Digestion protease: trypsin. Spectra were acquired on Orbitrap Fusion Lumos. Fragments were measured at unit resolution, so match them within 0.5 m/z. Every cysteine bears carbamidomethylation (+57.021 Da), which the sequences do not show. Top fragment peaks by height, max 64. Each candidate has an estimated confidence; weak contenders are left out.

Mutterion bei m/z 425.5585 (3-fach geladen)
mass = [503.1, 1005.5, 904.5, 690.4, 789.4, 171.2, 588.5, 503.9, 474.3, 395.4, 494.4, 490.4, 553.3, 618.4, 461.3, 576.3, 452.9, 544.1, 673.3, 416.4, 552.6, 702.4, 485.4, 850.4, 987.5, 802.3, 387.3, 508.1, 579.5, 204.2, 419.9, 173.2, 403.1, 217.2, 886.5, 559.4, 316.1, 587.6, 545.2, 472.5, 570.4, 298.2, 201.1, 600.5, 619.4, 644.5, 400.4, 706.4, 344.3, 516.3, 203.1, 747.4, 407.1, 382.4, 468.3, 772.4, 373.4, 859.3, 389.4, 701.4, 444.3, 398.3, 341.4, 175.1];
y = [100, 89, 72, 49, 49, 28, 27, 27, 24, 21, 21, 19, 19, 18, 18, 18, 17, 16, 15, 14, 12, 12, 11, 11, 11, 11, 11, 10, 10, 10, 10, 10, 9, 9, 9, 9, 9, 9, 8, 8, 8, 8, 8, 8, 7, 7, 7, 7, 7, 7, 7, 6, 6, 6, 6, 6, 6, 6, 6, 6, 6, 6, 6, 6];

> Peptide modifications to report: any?
Negative.

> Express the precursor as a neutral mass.
The neutral mass is 1273.654 Da, from (m/z − 1.00728) × 3.

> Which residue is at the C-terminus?
Lysine, written K.

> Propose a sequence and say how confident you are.
1. VAVTDVNDKEGK | near certain, 99%

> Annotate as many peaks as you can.
204.2 y2, 461.3 y4, 576.3 y5, 690.4 y6, 789.4 y7, 395.4 y7²⁺, 904.5 y8, 452.9 y8²⁺, 1005.5 y9, 503.1 y9²⁺, 588.5 y11²⁺, 171.2 b2, 673.3 y6-NH3, 772.4 y7-NH3, 987.5 y9-H2O, 494.4 y9-H2O²⁺, 579.5 y11-H2O²⁺, 468.3 b5-H2O, 341.4 b7-H2O²⁺, 419.9 precursor-H2O³⁺

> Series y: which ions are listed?
y2, y4, y5, y6, y7, y8, y9 and y11.

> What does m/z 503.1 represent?
The identity of the m/z 503.1 peak is y9²⁺: the last 9 residues (TDVNDKEGK), charge 2+.

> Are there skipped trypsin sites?
Yes: after K9 (1 in all).

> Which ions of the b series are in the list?
b2.